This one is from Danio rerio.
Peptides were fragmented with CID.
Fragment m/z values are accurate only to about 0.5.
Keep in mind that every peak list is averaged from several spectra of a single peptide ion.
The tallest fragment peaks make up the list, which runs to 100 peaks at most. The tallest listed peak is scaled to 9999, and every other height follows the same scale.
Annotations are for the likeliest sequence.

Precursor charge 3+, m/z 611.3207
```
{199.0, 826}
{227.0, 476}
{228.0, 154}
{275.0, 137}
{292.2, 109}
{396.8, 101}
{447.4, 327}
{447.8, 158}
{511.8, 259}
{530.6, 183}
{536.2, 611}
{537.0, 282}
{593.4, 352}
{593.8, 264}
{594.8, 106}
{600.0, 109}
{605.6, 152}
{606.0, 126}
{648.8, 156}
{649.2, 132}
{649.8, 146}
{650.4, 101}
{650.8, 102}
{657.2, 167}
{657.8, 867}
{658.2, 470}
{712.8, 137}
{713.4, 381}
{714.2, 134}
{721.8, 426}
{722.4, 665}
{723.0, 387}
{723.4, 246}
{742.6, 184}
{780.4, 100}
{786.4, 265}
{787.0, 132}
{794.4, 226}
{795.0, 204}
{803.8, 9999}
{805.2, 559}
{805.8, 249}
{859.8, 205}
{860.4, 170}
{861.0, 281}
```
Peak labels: y8^2 = 447.4, y10^2 +YE = 593.4, y11^2 +E = 657.8, y12^2 +Q = 721.8, y13^2 +Y = 803.8, y14^2 +I = 859.8, b2 +LI = 227.0, y13-18^2 = 794.4, a2 = 199.0
ID: LIYQEYETGKEAFIK
Confidence in the match: firm
Elemental formula: C86H130N18O26 | Intensity explained: 63% | Order not fixed by the main ion series: Y6-E7, T8-K15